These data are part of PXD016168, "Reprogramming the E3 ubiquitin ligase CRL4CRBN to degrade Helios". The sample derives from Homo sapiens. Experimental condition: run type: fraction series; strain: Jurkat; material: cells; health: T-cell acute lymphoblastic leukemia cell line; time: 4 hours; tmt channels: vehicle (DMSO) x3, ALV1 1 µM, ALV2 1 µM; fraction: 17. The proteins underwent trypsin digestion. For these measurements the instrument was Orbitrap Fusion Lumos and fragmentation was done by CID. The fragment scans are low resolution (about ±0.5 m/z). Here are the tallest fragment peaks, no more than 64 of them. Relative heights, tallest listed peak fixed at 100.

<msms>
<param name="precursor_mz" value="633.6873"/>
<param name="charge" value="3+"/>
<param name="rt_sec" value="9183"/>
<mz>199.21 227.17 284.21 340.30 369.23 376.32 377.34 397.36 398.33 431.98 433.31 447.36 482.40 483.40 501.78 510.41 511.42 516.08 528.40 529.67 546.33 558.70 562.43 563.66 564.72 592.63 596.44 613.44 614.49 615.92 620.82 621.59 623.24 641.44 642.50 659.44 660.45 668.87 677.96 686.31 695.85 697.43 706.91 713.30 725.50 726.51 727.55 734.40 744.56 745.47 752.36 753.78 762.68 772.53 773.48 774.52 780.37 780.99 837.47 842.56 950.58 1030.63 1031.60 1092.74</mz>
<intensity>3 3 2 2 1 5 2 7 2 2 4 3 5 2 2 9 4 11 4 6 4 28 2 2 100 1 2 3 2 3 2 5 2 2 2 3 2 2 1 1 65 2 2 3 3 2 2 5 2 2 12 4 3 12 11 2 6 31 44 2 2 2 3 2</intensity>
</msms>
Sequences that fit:
1. LILGLMMPPAHYDAK(tmt) (98%)
Mods: a TMT 6/10/11-plex tag on K15; Monoisotopic mass: 1898.0361 Da; Precursor mass error: +2.1 ppm; Cleavages seen: 12 of 14; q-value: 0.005; Precursor neutral mass: 1898.040 Da
Peak labels: b2 at 227.17, y1 at 376.32, y1 isotope at 377.34, b4 at 397.36, b4 isotope at 398.33, y5^2 at 431.98, y2 at 447.36, a5 at 482.40, b5 at 510.41, b5 isotope at 511.42, y7^2 at 516.08, y13^3 at 558.70, y3 at 562.43, y8^2 at 564.72, a6 at 613.44, b6 at 641.44, y4 at 725.50, y4 isotope at 726.51, y11^2 at 752.36, b14^2 at 762.68, b7 at 772.53, y12^2 at 780.37, y7 at 1030.63